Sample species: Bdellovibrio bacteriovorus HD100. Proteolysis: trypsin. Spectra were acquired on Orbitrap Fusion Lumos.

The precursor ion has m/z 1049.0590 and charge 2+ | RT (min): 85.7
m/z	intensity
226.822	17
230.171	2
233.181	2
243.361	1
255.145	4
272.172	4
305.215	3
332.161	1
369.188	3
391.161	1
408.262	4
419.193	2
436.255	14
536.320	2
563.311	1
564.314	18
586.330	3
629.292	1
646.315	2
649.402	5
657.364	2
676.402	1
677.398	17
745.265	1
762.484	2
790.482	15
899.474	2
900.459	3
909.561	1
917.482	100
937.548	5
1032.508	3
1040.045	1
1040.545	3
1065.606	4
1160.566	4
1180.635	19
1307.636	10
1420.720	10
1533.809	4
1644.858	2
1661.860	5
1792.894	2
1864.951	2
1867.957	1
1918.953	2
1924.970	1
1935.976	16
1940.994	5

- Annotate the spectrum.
  y8 917.482
b7 1180.635
b2 564.314
b3 677.398
b4 790.482
b1 436.255
y11 1307.636
y12 1420.720
y14 1661.860
a3 649.402
b5 937.548
y2 272.172
y10 1160.566
y13 1533.809
y2-NH3 255.145
a1 408.262
b6 1065.606
tag ion 305.215
y9 1032.508
precursor-NH3 2+ 1040.545
y3-NH3 369.188
y5 586.330
y8-NH3 900.459
a2 536.320
internal PYASLN 646.315
y8-H2O 899.474
a4 762.484
internal PYAS 419.193
y6 657.364
internal FQD 391.161
internal PYA 332.161
precursor-H2O 2+ 1040.045

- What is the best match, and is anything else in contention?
  [TMTpro]-MQIIFQDPYASLNPR (prob. 0.99)